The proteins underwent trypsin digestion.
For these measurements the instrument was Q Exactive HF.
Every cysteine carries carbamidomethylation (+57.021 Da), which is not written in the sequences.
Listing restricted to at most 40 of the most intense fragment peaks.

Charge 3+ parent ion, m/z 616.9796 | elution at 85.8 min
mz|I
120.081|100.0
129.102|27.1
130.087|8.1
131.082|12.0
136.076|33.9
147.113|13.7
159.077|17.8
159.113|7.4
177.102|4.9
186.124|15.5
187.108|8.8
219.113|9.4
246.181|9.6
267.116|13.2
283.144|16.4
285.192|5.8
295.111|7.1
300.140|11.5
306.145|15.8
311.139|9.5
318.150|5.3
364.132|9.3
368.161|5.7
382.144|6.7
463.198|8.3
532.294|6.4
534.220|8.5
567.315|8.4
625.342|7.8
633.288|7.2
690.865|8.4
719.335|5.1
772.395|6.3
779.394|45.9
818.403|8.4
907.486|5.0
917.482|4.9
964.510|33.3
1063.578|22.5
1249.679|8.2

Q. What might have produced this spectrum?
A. TGFYMSVVGKPDSYAVK (confidence 99%)

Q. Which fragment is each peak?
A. y1 = 147.113, y2 = 246.181, y3++ = 159.113, y5 = 567.315, y7 = 779.394, y8 = 907.486, y9 = 964.510, y10 = 1063.578, y10++ = 532.294, y12 = 1249.679, y12++ = 625.342, y13++ = 690.865, y14++ = 772.395, b2 = 159.077, b3 = 306.145, y1-H2O = 129.102, y1-NH3 = 130.087, a2 = 131.082, int(GK) = 186.124, int(SV) = 187.108, int(YM-CO) = 267.116, int(FY-CO) = 283.144, int(VGK) = 285.192, int(YM) = 295.111, int(MSV-H2O) = 300.140, int(FY) = 311.139, int(MSV) = 318.150, int(YMS-H2O) = 364.132, int(GFY) = 368.161, int(YMS) = 382.144, int(PDSYA) = 534.220, int(PDSYAV) = 633.288, imm(F) = 120.081, imm(Y) = 136.076

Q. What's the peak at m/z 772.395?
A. You are looking at y14++ at m/z 772.395, which corresponds to the last 14 residues (YMSVVGKPDSYAVK), charge 2+.

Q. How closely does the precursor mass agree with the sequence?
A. The error is +2.3 ppm relative to the theoretical m/z of 616.9782.

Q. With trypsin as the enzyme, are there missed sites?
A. It has none.